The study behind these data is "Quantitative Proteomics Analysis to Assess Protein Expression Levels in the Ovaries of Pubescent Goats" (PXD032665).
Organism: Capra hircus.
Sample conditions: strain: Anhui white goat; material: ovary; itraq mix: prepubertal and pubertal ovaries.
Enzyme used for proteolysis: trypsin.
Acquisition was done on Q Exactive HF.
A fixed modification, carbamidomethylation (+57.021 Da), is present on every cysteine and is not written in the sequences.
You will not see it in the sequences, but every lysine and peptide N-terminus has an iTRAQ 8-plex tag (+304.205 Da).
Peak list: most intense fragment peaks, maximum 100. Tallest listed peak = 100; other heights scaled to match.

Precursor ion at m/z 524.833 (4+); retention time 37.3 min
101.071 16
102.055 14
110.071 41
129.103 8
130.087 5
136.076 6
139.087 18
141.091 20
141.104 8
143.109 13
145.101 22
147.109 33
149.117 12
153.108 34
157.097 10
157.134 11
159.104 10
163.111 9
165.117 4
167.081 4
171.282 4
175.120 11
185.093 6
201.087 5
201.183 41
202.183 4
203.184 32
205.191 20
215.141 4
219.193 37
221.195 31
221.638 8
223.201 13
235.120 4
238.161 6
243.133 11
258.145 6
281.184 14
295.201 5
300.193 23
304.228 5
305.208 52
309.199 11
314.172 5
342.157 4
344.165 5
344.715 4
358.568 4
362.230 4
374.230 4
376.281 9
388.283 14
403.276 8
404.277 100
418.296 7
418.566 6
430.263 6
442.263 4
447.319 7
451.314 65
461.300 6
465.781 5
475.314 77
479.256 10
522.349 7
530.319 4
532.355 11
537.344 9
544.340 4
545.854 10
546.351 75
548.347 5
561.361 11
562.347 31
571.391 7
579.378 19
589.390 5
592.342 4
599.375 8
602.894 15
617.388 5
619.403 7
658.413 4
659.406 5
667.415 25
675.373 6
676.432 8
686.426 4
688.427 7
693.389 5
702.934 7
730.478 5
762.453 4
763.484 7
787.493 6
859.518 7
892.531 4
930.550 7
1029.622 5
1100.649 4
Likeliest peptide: VAPSKLEALQK (very strong)
Calculated mass: 2095.3133 Da | Intensity explained: 43% | Bonds covered: 9 of 10 | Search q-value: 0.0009 | Neutral mass: 2095.303 Da
Peak annotations: imm. Q at 101.071, imm. E at 102.055, tag ion at 305.208, a(1) at 376.281, b(1) at 404.277, a(2) at 447.319, y(1) at 451.314, b(2) at 475.314, b(5)-H2O²⁺ at 537.344, b(5)²⁺ at 546.351, y(2)-H2O at 561.361, y(2)-NH3 at 562.347, y(2) at 579.378, int(PSK-H2O) at 599.375, b(6)²⁺ at 602.894, int(PSK) at 617.388, b(7)-H2O²⁺ at 658.413, b(4) at 659.406, b(7)²⁺ at 667.415, int(APSK) at 688.427, b(8)²⁺ at 702.934, y(4) at 763.484, int(PSKLE) at 859.518, y(5) at 892.531, int(PSKLEA) at 930.550